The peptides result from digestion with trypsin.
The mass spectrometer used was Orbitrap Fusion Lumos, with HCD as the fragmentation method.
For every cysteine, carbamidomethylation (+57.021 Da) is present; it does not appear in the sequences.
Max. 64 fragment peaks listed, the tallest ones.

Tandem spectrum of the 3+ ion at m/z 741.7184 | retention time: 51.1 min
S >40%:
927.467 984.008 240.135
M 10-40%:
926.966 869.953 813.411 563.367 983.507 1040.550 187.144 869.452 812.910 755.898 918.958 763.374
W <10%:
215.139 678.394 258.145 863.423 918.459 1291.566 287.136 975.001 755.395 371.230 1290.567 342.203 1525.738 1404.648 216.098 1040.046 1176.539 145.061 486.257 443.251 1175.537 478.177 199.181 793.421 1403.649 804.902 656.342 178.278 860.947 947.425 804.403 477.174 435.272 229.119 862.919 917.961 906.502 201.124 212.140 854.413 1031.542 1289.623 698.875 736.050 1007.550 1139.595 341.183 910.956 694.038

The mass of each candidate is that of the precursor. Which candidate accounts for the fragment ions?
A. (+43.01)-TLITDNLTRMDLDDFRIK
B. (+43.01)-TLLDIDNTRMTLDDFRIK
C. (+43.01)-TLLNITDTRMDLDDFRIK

It is B, (+43.01)-TLLDIDNTRMTLDDFRIK.

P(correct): 0.90
Peak annotations: b1 at 145.061; b2-H2O at 240.135; b2 at 258.145; int. LLD at 342.203; b3 at 371.230; b4 at 486.257; y4 at 563.367; y5 at 678.394; precursor-NH3+++ at 736.050; y12++ at 755.395; y12++ 13C at 755.898; y6 at 793.421; y13-NH3++ at 804.403; y13-NH3++ 13C at 804.902; y13++ at 812.910; y13++ 13C at 813.411; y14-NH3++ at 860.947; y14++ at 869.452; y7 at 906.502; y15-H2O++ at 917.961; y15-NH3++ at 918.459; y15-NH3++ 13C at 918.958; y15++ at 926.966; y16-NH3++ at 975.001; y16++ at 983.507; y8 at 1007.550; y17-NH3++ at 1031.542; y17++ at 1040.046